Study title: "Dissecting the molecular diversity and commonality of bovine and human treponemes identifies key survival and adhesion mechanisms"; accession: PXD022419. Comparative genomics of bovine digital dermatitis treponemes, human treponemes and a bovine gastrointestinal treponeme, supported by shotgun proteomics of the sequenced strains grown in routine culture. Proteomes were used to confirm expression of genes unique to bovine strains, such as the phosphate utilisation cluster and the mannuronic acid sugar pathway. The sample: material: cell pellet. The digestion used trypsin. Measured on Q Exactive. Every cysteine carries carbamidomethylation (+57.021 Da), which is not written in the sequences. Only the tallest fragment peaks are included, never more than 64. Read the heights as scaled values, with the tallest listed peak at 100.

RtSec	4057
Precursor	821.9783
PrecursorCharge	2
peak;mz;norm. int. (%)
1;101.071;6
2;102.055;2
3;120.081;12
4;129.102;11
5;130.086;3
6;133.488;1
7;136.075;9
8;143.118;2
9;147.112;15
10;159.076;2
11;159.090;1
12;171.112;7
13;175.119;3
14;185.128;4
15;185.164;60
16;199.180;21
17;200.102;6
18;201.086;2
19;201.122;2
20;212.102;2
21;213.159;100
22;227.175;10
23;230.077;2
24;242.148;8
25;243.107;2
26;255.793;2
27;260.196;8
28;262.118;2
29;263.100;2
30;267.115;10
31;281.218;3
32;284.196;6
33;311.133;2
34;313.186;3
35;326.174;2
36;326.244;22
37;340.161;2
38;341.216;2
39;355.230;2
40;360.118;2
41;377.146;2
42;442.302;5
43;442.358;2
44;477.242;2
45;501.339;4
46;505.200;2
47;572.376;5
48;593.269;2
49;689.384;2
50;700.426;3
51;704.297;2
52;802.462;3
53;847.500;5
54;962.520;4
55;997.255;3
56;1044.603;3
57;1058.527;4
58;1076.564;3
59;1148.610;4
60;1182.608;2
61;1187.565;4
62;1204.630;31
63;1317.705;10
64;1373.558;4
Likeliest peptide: LVIIGANDFQAQLIK
Match confidence: very strong, 99%
Modifications: none
Formula: C76H127N19O21
Calculated monoisotopic mass: 1641.9454 Da
Precursor mass error: -2.0 ppm
Matched intensity: 80%
Backbone bonds with an ion: 11 of 14
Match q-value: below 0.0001
Measured neutral mass: 1641.942 Da
Stretches of unproven order: L1-V2, G5-A6, Q12-L13
Peak annotations: 147.112 y1; 260.196 y2; 501.339 y4; 572.376 y5; 700.426 y6; 847.500 y7; 962.520 y8; 1076.564 y9; 1204.630 y11; 1317.705 y12; 213.159 b2; 326.244 b3; 129.102 y1-H2O; 130.086 y1-NH3; 185.164 a2; 143.118 internal-IG-CO; 171.112 internal-IG; 199.180 internal-II-CO; 200.102 internal-QA; 227.175 internal-II; 230.077 internal-ND; 242.148 internal-QL; 243.107 internal-GAN; 263.100 internal-DF; 284.196 internal-IIG; 313.186 internal-AQL; 355.230 internal-QLI; 377.146 internal-NDF; 505.200 internal-NDFQ; 101.071 imm Q; 120.081 imm F